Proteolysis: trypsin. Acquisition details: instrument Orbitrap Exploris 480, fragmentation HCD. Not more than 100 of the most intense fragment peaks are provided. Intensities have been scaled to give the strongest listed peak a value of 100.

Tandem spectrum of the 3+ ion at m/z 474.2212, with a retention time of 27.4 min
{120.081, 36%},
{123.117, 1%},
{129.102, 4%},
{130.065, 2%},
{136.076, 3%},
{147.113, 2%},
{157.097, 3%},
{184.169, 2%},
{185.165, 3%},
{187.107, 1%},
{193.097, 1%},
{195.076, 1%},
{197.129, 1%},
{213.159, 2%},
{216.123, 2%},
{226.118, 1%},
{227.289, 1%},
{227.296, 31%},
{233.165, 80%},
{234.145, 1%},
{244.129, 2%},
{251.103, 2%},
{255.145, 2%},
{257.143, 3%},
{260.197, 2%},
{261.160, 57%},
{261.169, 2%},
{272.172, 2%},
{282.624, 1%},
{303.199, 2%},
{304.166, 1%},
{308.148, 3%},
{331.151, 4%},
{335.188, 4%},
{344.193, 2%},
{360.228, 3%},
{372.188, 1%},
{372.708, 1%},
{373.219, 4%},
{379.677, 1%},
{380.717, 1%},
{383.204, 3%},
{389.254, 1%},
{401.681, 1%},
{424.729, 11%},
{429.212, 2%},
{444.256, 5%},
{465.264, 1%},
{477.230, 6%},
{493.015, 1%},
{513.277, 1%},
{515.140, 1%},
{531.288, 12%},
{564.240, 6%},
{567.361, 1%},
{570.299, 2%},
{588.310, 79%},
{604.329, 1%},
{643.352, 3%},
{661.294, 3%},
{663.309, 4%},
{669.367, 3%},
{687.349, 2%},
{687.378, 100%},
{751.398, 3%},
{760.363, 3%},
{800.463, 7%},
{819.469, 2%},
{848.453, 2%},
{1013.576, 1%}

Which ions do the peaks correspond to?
[(147.11, "y_1 +K"), (477.23, "y_4 +SEN"), (663.31, "y_5 +W"), (760.36, "y_6 +P"), (429.21, "y_7(2+) +P"), (564.24, "b_4"), (282.62, "b_4(2+)"), (661.29, "b_5 +P"), (331.15, "b_5(2+)"), (379.68, "b_6(2+) +P"), (129.10, "y_1-H2O"), (244.13, "y_2-NH3"), (372.19, "y_3-H2O"), (251.10, "a_2"), (136.08, "imm. Y")]

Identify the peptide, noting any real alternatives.
DYREPPWSENK (very high)

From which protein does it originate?
Anoctamin-1 (ANO1, Q5XXA6), residues 866 to 876.